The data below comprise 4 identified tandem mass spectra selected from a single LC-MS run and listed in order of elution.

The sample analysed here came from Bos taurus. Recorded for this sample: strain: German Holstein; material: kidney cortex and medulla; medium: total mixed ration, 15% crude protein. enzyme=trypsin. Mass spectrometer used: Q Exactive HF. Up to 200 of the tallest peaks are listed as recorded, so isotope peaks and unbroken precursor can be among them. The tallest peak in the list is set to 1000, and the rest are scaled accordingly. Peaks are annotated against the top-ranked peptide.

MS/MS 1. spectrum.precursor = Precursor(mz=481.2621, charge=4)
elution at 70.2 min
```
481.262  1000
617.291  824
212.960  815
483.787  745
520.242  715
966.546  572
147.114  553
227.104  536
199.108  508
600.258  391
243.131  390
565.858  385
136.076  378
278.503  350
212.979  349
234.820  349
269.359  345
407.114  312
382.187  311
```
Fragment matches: 147.114 -> y1, 966.546 -> y9, 483.787 -> y9^2, 243.131 -> b2, 520.242 -> b4, 617.291 -> b5, 600.258 -> b5-17, 481.262 -> precursor^4, 199.108 -> PE-28 internal, 227.104 -> PE internal, 136.076 -> Y immonium
Call: LENYPIPEPGPNEVLLK (prob. 0.90)

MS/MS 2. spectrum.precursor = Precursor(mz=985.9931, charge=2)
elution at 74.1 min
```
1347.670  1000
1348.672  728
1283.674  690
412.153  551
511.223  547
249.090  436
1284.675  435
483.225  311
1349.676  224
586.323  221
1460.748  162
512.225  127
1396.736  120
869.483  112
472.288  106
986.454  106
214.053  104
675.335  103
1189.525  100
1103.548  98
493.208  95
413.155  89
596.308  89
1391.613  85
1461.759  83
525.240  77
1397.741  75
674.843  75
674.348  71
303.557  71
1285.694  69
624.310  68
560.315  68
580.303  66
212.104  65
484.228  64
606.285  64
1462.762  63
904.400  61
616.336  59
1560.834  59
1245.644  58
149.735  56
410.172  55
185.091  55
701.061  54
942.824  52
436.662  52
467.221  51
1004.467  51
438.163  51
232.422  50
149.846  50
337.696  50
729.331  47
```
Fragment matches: 472.288 -> y4, 616.336 -> y6, 869.483 -> y9, 1103.548 -> y11, 1347.670 -> y13, 1460.748 -> y14, 249.090 -> b2, 412.153 -> b3, 511.223 -> b4, 624.310 -> b5, 1283.674 -> y13-64, 185.091 -> b2-64, 493.208 -> b4-18, 483.225 -> a4, 596.308 -> a5, 410.172 -> M(ox)YV internal, 413.155 -> b3 iso1, 484.228 -> a4 iso1, 512.225 -> b4 iso1, 1284.675 -> y13-64 iso1, 1348.672 -> y13 iso1, 1349.676 -> y13 iso2, 1461.759 -> y14 iso1, 1462.762 -> y14 iso2
Call: TM(ox)YVIPFSM(ox)GPVGSPLSR (prob. 0.90)

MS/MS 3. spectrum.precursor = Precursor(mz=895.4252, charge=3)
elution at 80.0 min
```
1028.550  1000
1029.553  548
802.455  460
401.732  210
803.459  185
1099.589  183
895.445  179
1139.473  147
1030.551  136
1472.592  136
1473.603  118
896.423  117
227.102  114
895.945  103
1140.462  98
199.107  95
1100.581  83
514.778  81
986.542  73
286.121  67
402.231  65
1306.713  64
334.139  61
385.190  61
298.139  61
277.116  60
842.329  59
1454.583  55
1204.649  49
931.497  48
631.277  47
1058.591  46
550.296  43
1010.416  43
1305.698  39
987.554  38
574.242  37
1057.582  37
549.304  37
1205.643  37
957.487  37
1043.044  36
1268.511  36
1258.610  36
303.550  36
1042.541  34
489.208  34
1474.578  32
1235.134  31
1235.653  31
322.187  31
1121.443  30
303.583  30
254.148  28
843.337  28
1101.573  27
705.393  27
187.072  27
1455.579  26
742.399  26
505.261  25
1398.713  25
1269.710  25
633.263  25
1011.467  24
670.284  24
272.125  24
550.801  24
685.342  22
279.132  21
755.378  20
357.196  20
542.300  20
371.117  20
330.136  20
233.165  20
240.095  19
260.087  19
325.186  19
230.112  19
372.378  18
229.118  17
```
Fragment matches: 322.187 -> y2, 705.393 -> y6, 802.455 -> y7, 401.732 -> y7^2, 931.497 -> y8, 1028.550 -> y9, 514.778 -> y9^2, 1099.589 -> y10, 550.296 -> y10^2, 670.284 -> b7, 842.329 -> b9, 1010.416 -> b11, 1139.473 -> b12, 1472.592 -> b15, 489.208 -> b6-18, 1121.443 -> b12-18, 1268.511 -> b13-18, 1454.583 -> b15-18, 187.072 -> EG internal, 199.107 -> PE-28 internal, 227.102 -> PE internal, 254.148 -> PGV internal, 277.116 -> EF internal, 298.139 -> PAE internal, 334.139 -> FEG internal, 402.231 -> y7^2 iso1, 550.801 -> y10^2 iso1, 803.459 -> y7 iso1, 843.337 -> b9 iso1, 1029.553 -> y9 iso1, 1030.551 -> y9 iso2, 1455.579 -> b15-18 iso1, 1473.603 -> b15 iso1
Call: AGGSSFYGDPAEFEGLAPEPGVQVFR (prob. 0.99)

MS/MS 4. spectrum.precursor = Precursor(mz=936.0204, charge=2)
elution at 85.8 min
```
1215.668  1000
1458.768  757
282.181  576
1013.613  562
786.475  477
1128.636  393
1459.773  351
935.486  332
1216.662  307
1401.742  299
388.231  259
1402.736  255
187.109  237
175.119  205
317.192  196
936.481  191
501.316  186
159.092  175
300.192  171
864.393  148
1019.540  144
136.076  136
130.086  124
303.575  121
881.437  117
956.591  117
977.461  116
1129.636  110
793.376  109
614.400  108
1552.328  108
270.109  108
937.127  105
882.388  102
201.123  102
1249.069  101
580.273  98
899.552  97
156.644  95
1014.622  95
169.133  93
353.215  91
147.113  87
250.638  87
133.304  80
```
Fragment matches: 175.119 -> y1, 317.192 -> y3, 388.231 -> y4, 501.316 -> y5, 614.400 -> y6, 786.475 -> y8, 899.552 -> y9, 956.591 -> y10, 1013.613 -> y11, 1128.636 -> y12, 1215.668 -> y13, 1401.742 -> y14, 1458.768 -> y15, 187.109 -> b2, 300.192 -> b3, 282.181 -> b3-18, 201.123 -> SL internal, 159.092 -> W immonium, 1014.622 -> y11 iso1, 1129.636 -> y12 iso1, 1216.662 -> y13 iso1, 1402.736 -> y14 iso1, 1459.773 -> y15 iso1
Call: VSLLGWSDGGITALIAAAR (prob. 0.99)